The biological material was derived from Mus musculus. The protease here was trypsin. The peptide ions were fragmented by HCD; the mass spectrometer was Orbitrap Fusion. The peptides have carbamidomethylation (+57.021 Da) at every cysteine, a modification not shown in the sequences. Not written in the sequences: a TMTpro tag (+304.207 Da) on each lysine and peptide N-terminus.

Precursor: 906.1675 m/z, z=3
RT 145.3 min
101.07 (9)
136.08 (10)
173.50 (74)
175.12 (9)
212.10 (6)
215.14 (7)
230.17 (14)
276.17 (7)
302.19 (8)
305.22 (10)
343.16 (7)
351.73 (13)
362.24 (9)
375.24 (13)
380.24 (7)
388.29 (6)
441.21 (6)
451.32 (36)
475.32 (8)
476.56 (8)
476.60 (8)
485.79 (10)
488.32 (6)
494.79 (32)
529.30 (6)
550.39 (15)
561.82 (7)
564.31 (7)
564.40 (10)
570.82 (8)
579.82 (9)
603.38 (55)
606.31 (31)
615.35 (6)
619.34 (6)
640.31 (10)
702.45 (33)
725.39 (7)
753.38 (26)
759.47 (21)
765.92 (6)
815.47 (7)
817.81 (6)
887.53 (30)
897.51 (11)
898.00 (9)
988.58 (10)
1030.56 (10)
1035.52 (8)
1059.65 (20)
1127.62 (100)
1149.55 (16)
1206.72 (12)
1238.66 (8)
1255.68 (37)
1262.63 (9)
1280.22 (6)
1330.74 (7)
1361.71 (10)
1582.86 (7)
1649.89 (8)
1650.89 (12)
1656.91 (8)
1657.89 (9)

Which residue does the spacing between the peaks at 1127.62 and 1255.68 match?
Gap: 128.06 | Match: glutamine (Q) | Residue mass: 128.06

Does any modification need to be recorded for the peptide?
No reportable modification.

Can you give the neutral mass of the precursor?
2715.481 Da, obtained as 3 × (m/z − 1.00728).

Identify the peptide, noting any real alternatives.
GLQVGQTSTATIQPSQQAQIVTR
Confidence in the match: 0.99
Other possibilities: none found

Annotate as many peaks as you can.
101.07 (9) [immonium Q]
136.08 (10) [none]
173.50 (74) [none]
175.12 (9) [y1]
212.10 (6) [none]
215.14 (7) [internal TI]
230.17 (14) [none]
276.17 (7) [y2]
302.19 (8) [none]
305.22 (10) [intact tag]
343.16 (7) [none]
351.73 (13) [none]
362.24 (9) [b1]
375.24 (13) [y3]
380.24 (7) [none]
388.29 (6) [none]
441.21 (6) [internal QPSQ]
451.32 (36) [none]
475.32 (8) [b2]
476.56 (8) [none]
476.60 (8) [none]
485.79 (10) [none]
488.32 (6) [y4]
494.79 (32) [none]
529.30 (6) [none]
550.39 (15) [none]
561.82 (7) [none]
564.31 (7) [y10^2]
564.40 (10) [none]
570.82 (8) [none]
579.82 (9) [none]
603.38 (55) [b3]
606.31 (31) [none]
615.35 (6) [none]
619.34 (6) [y11-H2O^2]
640.31 (10) [internal PSQQAQ]
702.45 (33) [b4]
725.39 (7) [none]
753.38 (26) [none]
759.47 (21) [b5]
765.92 (6) [none]
815.47 (7) [y7]
817.81 (6) [none]
887.53 (30) [b6]
897.51 (11) [none]
898.00 (9) [none]
988.58 (10) [b7]
1030.56 (10) [y9]
1035.52 (8) [none]
1059.65 (20) [none]
1127.62 (100) [y10]
1149.55 (16) [none]
1206.72 (12) [none]
1238.66 (8) [y11-NH3]
1255.68 (37) [y11]
1262.63 (9) [none]
1280.22 (6) [none]
1330.74 (7) [b11-H2O]
1361.71 (10) [none]
1582.86 (7) [none]
1649.89 (8) [none]
1650.89 (12) [none]
1656.91 (8) [none]
1657.89 (9) [none]
Probable second peptide in the scan: GEDFPANNIVK [z=2] - y1 451.32, y2 550.39, b3 606.31, b4 753.38, y7 1059.65, b8 1149.55, y8 1206.72, b9 1262.63, b10 1361.71